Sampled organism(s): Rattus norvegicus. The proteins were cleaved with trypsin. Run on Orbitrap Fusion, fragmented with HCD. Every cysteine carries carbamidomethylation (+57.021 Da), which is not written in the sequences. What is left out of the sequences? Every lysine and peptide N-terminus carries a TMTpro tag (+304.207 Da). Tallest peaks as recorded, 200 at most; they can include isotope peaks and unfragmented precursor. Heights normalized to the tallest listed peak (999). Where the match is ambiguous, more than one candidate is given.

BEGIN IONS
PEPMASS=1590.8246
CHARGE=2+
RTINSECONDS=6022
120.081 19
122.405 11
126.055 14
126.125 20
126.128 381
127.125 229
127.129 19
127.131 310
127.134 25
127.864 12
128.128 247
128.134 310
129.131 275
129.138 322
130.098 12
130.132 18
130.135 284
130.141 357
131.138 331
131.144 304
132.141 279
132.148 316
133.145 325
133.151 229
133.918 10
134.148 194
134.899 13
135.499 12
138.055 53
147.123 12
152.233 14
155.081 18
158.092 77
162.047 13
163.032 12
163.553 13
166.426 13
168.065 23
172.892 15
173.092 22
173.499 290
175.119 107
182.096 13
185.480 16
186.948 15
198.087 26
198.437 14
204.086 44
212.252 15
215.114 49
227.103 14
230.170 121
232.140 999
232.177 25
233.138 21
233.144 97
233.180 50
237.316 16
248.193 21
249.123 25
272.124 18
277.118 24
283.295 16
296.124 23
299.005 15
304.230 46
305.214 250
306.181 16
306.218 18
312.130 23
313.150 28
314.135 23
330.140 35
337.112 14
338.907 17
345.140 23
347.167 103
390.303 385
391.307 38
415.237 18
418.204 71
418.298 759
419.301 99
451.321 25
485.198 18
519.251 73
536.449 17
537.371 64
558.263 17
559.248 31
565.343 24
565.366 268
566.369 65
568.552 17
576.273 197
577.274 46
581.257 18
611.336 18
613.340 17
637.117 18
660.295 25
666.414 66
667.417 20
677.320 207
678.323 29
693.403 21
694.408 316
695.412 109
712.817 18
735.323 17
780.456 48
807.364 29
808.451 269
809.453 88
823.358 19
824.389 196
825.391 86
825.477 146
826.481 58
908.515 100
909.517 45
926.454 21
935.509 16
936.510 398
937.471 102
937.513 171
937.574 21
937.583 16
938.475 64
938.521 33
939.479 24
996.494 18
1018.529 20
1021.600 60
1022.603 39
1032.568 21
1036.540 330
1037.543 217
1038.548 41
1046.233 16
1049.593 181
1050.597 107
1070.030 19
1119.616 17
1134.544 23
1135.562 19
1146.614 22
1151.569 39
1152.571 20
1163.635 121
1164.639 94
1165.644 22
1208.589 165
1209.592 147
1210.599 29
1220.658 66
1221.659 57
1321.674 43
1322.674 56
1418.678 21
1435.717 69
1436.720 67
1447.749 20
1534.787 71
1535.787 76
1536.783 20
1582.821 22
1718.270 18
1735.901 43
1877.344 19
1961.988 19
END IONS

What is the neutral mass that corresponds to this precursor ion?
The calculation (m/z − 1.00728) × 2 returns 3179.635 Da.

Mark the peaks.
175.119,y1 +R
232.140,y2 +G
347.167,y3 +D
418.204,y4 +A
519.251,y5 +T
576.273,y6 +G
677.320,y7 +T
824.389,y8 +F
937.471,y9 +L
1036.540,y10 +V
1151.569,y11 +D
1208.589,y12 +G
1321.674,y13 +I
1435.717,y14 +N
1534.787,y15 +V
418.298,b1 +L
565.366,b2 +F
694.408,b3 +E
808.451,b4 +N
936.510,b5 +Q
1049.593,b6 +L
1163.635,b7 +N
1220.658,b8 +G
158.092,y1-17
215.114,y2-17
330.140,y3-17
558.263,y6-18
559.248,y6-17
660.295,y7-17
807.364,y8-17
1018.529,y10-18
1134.544,y11-17
1418.678,y14-17
1032.568,b6-17
1146.614,b7-17
390.303,a1
537.371,a2
666.414,a3
780.456,a4
908.515,a5
1021.600,a6
155.081,internal GP
173.092,internal TA
227.103,internal PE
249.123,internal FT
272.124,internal GDV
277.118,internal FE
296.124,internal PES-18
314.135,internal PES
345.140,internal GTAD
120.081,immonium F
305.214,tag ion
126.125,reporter
126.128,reporter
127.125,reporter
127.129,reporter
127.131,reporter
127.134,reporter
128.128,reporter
128.134,reporter
129.131,reporter
129.138,reporter
130.132,reporter
130.135,reporter
130.141,reporter
131.138,reporter
131.144,reporter
132.141,reporter
132.148,reporter
133.145,reporter
133.151,reporter
134.148,reporter
233.144,y2 M+1
306.218,tag ion M+1
391.307,a1 M+1
419.301,b1 M+1
566.369,b2 M+1
577.274,y6 M+1
667.417,a3 M+1
678.323,y7 M+1
695.412,b3 M+1
809.453,b4 M+1
825.391,y8 M+1
909.517,a5 M+1
937.513,b5 M+1
1022.603,a6 M+1
1037.543,y10 M+1
1038.548,y10 M+2
1050.597,b6 M+1
1152.571,y11 M+1
1164.639,b7 M+1
1165.644,b7 M+2
1209.592,y12 M+1
1210.599,y12 M+2
1221.659,b8 M+1
1322.674,y13 M+1
1436.720,y14 M+1
1535.787,y15 M+1
1536.783,y15 M+2

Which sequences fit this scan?
1) LFENQLNGPESIVNIGDVLFTGTADGR 0.99

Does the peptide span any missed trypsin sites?
None present.